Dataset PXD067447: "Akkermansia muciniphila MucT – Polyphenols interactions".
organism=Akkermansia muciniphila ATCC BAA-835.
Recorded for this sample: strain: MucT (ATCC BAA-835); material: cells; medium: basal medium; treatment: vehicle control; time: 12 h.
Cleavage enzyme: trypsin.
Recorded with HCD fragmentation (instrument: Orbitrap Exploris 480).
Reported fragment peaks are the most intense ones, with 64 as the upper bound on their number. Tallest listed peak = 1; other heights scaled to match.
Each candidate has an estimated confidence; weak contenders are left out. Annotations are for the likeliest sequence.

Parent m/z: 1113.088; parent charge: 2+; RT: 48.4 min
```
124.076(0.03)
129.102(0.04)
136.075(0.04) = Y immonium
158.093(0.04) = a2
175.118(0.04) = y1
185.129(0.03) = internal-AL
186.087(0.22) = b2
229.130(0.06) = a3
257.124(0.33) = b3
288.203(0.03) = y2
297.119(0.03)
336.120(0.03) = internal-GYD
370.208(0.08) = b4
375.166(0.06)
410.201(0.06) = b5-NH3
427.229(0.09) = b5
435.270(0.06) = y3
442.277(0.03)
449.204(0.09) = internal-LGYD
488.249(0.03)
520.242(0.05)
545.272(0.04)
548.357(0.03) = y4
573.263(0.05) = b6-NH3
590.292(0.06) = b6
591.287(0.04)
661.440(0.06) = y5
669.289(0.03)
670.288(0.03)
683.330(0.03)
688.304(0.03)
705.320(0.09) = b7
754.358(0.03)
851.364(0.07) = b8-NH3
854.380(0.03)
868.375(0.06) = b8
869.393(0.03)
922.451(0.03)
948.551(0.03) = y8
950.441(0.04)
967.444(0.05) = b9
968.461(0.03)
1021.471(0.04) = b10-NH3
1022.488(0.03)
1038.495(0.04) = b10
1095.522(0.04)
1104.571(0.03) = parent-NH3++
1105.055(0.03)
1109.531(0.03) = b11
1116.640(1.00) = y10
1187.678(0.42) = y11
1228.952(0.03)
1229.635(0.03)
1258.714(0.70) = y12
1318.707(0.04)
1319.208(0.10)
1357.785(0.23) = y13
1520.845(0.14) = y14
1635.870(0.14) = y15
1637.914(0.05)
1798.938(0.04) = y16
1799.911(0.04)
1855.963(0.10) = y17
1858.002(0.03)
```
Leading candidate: NAALGYDYVAAPASAELLFLR - 0.99
Molecular formula: C103H157N25O30 | Monoisotopic mass: 2224.1528 Da | Matched intensity: 81% | Bonds covered: 16 of 20 | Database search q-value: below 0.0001 | Source protein: Citramalate synthase (Amuc_2039, B2UP78) | Location: 369-389 | Protein's organism: Akkermansia muciniphila | Precursor neutral mass: 2224.161 Da